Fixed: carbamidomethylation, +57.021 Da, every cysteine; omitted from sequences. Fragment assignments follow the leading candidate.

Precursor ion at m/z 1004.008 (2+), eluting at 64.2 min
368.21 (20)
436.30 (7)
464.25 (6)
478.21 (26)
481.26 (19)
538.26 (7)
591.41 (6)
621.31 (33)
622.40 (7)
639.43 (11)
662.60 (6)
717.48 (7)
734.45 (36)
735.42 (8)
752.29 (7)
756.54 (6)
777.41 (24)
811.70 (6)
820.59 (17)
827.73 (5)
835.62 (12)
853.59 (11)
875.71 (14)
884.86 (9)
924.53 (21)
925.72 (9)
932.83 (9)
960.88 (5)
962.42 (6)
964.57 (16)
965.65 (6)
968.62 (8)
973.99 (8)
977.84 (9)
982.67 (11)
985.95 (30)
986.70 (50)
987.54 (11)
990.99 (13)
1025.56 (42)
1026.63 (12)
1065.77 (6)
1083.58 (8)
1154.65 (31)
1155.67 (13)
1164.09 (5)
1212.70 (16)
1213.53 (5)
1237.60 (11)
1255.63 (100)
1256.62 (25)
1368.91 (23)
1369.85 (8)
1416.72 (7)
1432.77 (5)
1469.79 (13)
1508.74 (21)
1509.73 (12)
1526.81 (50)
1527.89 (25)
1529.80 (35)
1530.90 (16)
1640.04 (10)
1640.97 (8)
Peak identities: y11 = 1255.63; y14 = 1526.81; y9 = 1025.56; b7-18 = 734.45; b14 = 1529.80; b6-18 = 621.31; y10 = 1154.65; y4 = 478.21; y14 M+1 = 1527.89; y11 M+1 = 1256.62; y7 = 777.41; y12 = 1368.91; y14-18 = 1508.74; y8 = 924.53; b3 = 368.21; b4 = 481.26; y15^2 = 820.59; b11-18 = 1212.70; b9-18 = 964.57; b14 M+1 = 1530.90; y16-18^2 = 875.71; y13 = 1469.79; y10 M+1 = 1155.67; y9 M+1 = 1026.63; b8-18 = 835.62; b8 = 853.59; y11-18 = 1237.60; b6 = 639.43; b9 = 982.67; y15 = 1640.04; y8 M+1 = 925.72; y12 M+1 = 1369.85; b10 = 1083.58; b5 = 538.26; b13 = 1416.72; y6 = 662.60; b4-17 = 464.25; y5 = 591.41; y15-18^2 = 811.70; b11-18 M+1 = 1213.53
Assignment: (+26)-VNQIGTLTETFDAIEMAK 0.75; else anything else 0.25

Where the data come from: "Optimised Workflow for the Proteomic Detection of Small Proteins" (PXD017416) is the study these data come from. Origin (species): Bacillus subtilis subsp. subtilis str. 168. Recorded for this sample: strain: 168 trp+; material: cells (intracellular proteins); extract: Lys-C digest; method: LTQ Orbitrap Elite, CID. Peptide fragmentation: CID. Fragments were measured at unit resolution, so match them within 0.5 m/z.